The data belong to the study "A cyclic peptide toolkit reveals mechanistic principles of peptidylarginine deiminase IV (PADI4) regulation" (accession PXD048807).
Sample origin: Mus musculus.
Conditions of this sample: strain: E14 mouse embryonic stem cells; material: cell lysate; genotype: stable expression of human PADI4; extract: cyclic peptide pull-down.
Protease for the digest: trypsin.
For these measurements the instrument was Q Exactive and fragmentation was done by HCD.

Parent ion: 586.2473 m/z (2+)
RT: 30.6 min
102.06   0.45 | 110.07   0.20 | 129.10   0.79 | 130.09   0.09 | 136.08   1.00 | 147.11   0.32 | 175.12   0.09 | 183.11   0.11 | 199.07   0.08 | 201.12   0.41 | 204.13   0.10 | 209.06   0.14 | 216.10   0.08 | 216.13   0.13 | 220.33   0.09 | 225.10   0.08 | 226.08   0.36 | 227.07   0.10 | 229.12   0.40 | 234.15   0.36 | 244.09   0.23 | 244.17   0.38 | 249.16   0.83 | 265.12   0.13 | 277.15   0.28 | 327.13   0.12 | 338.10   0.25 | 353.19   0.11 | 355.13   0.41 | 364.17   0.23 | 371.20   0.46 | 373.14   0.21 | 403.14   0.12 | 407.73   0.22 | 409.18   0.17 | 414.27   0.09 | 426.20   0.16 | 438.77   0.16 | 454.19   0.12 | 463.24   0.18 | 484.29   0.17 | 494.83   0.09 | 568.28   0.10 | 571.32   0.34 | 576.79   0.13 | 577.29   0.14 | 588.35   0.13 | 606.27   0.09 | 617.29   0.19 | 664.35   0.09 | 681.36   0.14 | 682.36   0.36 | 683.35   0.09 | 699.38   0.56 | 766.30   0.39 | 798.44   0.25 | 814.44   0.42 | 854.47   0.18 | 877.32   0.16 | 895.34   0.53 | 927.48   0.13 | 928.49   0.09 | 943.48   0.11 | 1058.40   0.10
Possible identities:
1. LYEC[Carbamidomethyl]NQC[Carbamidomethyl]GK - uncertain, 50%
2. IYEC[Carbamidomethyl]NQC[Carbamidomethyl]GK - uncertain, 50%
Neutral mass: 1170.480 Da
Fragment matches (best match):
136.08	imm. Y
249.16	a(2)+
129.10	y(1)-H2O+
895.34	y(7)+
102.06	imm. E
766.30	y(6)+
147.11	y(1)+
277.15	b(2)+
364.17	y(3)+
877.32	y(7)-H2O+
403.14	int(C[Carbamidomethyl]NQ)
1058.40	y(8)+
204.13	y(2)+
130.09	y(1)-NH3+
606.27	y(5)+
Further peaks fit a co-eluting peptide: ENEVQSLHSK [z=2] - y(2)+ 234.15, b(2)+ 244.09, y(3)+ 371.20, b(3)+ 373.14, y(4)+ 484.29, y(5)+ 571.32, y(6)+ 699.38, y(7)+ 798.44